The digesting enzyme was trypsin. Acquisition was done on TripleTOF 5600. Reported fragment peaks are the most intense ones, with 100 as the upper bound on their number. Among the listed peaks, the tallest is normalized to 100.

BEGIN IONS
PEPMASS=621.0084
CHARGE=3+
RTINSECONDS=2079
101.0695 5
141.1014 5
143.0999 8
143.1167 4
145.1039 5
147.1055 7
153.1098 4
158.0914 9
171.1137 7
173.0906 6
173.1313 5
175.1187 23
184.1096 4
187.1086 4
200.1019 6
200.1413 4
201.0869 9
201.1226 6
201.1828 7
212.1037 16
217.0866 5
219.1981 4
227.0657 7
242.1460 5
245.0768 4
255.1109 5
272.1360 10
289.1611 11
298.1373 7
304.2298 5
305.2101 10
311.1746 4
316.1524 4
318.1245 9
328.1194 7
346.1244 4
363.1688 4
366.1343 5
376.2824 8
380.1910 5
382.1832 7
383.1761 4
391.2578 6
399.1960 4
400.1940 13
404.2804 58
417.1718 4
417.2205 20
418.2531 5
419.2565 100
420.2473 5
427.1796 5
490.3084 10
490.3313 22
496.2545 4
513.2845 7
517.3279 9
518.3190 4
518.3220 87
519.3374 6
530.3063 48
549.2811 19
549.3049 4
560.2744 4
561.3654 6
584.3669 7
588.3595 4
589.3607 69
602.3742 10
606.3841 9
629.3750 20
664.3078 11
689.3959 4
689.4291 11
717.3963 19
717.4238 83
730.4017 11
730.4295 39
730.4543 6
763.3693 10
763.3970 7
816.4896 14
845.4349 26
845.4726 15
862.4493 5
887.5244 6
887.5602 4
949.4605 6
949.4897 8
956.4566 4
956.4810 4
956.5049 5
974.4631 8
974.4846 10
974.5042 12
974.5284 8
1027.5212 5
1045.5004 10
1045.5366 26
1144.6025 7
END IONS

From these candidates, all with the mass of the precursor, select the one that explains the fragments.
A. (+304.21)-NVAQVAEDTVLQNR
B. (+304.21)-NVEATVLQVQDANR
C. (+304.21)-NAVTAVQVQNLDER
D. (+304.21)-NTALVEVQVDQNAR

Candidate A, (+304.21)-NVAQVAEDTVLQNR.

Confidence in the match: 0.99
Marked peaks: immonium Q (101.0695) | internal VA-CO (143.1167) | y1-NH3+ (158.0914) | internal VA (171.1137) | internal AE-CO (173.0906) | y1+ (175.1187) | internal AQ (200.1019) | internal AE (201.0869) | internal TV (201.1226) | internal ED-H2O (227.0657) | internal ED (245.0768) | y2-NH3+ (272.1360) | y2+ (289.1611) | internal DTV-H2O (298.1373) | tag ion (305.2101) | internal DTV (316.1524) | internal EDT (346.1244) | a1+ (391.2578) | y3-NH3+ (400.1940) | y3+ (417.2205) | b1+ (419.2565) | a2+ (490.3313) | y4-NH3+ (513.2845) | b2+ (518.3220) | y4+ (530.3063) | a3+ (561.3654) | b3+ (589.3607) | y5+ (629.3750) | a4+ (689.4291) | b4+ (717.4238) | y6+ (730.4295) | b5+ (816.4896) | y7+ (845.4349) | b6+ (887.5244) | y8-H2O+ (956.4810) | y8+ (974.4846) | y9-H2O+ (1027.5212) | y9+ (1045.5366) | y10+ (1144.6025)